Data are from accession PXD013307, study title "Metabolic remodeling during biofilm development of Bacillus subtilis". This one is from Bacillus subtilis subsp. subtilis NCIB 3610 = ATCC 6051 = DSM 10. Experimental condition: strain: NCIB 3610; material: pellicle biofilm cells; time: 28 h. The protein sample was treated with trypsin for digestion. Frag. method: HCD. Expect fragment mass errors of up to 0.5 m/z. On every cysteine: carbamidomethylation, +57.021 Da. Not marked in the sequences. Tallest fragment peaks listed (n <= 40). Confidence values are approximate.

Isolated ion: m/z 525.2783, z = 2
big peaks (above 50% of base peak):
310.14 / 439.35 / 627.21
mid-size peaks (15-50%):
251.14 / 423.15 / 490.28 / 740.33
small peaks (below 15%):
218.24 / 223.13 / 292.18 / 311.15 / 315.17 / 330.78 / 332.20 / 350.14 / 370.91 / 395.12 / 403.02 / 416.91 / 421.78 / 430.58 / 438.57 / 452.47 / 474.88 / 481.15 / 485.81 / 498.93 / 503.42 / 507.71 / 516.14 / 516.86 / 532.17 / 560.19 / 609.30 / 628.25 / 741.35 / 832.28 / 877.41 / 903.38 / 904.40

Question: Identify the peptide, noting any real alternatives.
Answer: TAHLHSANAK
Reliability: 0.99

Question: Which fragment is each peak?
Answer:
- 218.24: y2
- 292.18: b3-H2O
- 310.14: b3
- 332.20: y3
- 395.12: a4
- 403.02: y4
- 416.91: b8^2
- 423.15: b4
- 439.35: y8^2
- 474.88: y9^2
- 490.28: y5
- 516.14: precursor-H2O^2
- 532.17: a5
- 560.19: b5
- 609.30: y6-H2O
- 627.21: y6
- 628.25: y6 isotope
- 740.33: y7
- 741.35: y7 isotope
- 832.28: b8
- 877.41: y8
- 903.38: b9
- 904.40: b9 isotope

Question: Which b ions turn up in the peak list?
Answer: b3, b4, b5, b8 and b9.

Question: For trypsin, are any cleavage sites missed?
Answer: Zero.

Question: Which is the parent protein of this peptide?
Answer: Thioredoxin-like protein YdbP (ydbP, P96611), residues 83 to 92.